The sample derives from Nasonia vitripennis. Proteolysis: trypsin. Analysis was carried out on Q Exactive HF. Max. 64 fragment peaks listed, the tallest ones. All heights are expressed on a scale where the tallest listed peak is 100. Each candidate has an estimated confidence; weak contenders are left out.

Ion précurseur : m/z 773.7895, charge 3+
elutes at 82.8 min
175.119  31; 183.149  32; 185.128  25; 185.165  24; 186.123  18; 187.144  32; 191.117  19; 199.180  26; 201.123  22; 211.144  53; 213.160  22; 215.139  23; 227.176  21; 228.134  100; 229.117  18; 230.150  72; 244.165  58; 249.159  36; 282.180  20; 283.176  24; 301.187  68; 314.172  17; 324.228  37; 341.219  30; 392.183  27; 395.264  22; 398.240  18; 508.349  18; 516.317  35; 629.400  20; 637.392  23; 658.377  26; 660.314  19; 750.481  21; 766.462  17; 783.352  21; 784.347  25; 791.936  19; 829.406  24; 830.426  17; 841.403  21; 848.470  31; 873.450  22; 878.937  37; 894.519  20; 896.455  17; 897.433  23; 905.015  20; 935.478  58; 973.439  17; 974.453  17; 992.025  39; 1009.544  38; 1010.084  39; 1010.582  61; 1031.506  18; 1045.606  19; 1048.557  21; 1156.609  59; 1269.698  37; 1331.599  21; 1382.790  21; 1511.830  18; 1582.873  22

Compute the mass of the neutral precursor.
2318.347 Da, calculated as (m/z − 1.00728) × 3.

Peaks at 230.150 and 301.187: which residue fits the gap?
Measured gap 71.037 versus residue mass 71.037: a match to alanine (A).

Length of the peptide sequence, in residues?
Number of residues: 21.

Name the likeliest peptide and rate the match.
TKAPLILAELLFDQHIAAQVK 99%

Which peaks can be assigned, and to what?
230.150 b2
282.180 int APL
283.176 b3-H2O
301.187 b3
314.172 int LAE
324.228 int PLI
395.264 int APLI
398.240 b4
508.349 int PLILA
516.317 y5
629.400 y6
637.392 int PLILAE
766.462 y7
791.936 y14(2+)
848.470 y15(2+)
894.519 y8
905.015 y16(2+)
1009.544 y9
1010.084 y18(2+)
1010.582 y18(2+)+i
1045.606 y19(2+)
1156.609 y10
1269.698 y11
1382.790 y12
1511.830 y13
1582.873 y14

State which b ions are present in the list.
b2, b3 and b4.